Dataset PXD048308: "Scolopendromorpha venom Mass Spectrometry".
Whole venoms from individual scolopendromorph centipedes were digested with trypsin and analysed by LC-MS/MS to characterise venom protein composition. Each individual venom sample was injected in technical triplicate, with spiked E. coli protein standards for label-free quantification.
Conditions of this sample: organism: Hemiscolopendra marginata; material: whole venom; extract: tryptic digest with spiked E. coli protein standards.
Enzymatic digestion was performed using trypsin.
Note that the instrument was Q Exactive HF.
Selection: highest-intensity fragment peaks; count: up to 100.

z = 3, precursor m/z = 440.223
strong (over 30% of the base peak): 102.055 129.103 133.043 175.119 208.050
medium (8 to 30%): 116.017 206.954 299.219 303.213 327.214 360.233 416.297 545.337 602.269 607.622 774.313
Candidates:
  (+57.02)-RIC(+57.02)DGDELKR (0.65)
  something unlisted (0.35)
What each peak is: 175.119 [y(1)+], 102.055 [immonium E], 133.043 [immonium C(cam)], 774.313 [b(6)+], 416.297 [y(3)+], 303.213 [y(2)+], 545.337 [y(4)+], 602.269 [b(4)+], 327.214 [b(2)+], 299.219 [a(2)+]